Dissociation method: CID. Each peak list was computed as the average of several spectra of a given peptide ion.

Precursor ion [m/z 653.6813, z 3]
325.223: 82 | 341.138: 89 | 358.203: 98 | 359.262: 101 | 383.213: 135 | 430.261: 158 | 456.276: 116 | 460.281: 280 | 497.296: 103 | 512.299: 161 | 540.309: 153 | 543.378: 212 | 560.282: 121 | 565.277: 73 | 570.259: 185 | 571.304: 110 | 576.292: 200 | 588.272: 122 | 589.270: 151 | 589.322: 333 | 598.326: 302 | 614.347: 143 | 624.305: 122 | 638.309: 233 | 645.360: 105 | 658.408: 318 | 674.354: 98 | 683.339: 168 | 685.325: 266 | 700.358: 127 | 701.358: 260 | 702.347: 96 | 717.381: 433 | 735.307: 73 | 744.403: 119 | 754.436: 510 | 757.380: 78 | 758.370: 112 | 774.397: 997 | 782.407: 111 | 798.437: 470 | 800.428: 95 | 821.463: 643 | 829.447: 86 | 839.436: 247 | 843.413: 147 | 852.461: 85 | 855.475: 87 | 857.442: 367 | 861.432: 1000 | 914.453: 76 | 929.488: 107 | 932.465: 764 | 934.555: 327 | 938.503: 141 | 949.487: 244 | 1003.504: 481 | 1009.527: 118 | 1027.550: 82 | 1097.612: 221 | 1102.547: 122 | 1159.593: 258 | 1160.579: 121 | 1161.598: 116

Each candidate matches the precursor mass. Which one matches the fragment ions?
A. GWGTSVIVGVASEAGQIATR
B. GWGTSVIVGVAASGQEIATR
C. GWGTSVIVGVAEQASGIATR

Answer: B
Tally of matched b and y ions: 11 for A, 13 for B and 10 for C.

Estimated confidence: 99%
Marked peaks: 460.281 is y4, 560.282 is a6, 570.259 is b6-H2O, 571.304 is y5-H2O, 588.272 is b6, 589.322 is y5, 683.339 is b7-H2O, 700.358 is y6-NH3, 701.358 is b7, 717.381 is y6, 757.380 is y7-NH3, 774.397 is y7, 782.407 is b8-H2O, 800.428 is b8, 829.447 is a9, 839.436 is b9-H2O, 843.413 is y8-H2O, 857.442 is b9, 861.432 is y8, 914.453 is y9-H2O, 932.465 is y9, 938.503 is b10-H2O, 1003.504 is y10, 1009.527 is b11-H2O, 1027.550 is b11, 1159.593 is y12, 1160.579 is y12 iso1, 1161.598 is y12 iso2